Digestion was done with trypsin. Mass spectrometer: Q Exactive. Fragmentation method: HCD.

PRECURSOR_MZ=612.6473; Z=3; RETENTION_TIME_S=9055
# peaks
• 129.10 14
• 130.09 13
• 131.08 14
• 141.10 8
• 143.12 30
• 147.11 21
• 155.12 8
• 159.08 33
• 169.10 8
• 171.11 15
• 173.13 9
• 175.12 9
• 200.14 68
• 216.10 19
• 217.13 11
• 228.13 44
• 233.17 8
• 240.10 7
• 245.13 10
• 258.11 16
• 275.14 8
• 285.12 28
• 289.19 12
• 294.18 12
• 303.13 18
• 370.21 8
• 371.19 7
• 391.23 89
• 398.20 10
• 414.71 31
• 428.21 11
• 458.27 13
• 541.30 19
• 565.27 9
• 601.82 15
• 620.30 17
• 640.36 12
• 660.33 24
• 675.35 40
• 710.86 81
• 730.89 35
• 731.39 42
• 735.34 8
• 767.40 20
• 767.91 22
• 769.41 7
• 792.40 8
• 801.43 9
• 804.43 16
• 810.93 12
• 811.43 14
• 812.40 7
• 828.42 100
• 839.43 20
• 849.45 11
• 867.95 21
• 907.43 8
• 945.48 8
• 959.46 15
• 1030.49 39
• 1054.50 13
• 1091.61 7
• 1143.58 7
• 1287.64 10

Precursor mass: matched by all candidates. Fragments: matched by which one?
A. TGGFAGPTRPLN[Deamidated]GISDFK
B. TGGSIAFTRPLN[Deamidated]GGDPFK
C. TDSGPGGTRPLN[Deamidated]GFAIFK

Which one? B, TGGSIAFTRPLN[Deamidated]GGDPFK. Counting the matched b and y ions gives 7 for A, 16 for B and 3 for C.

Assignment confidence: very strong, 99%
Ion assignments: {"147.11": "y1", "294.18": "y2", "391.23": "y3", "620.30": "y6", "735.34": "y7", "945.48": "y9", "601.82": "y11²⁺", "675.35": "y12²⁺", "710.86": "y13²⁺", "767.40": "y14²⁺", "810.93": "y15²⁺", "839.43": "y16²⁺", "867.95": "y17²⁺", "159.08": "b2", "216.10": "b3", "303.13": "b4", "129.10": "y1-H2O", "130.09": "y1-NH3", "285.12": "b4-H2O", "398.20": "b5-H2O", "131.08": "a2", "275.14": "a4", "767.91": "y14²⁺+i", "811.43": "y15²⁺+i"}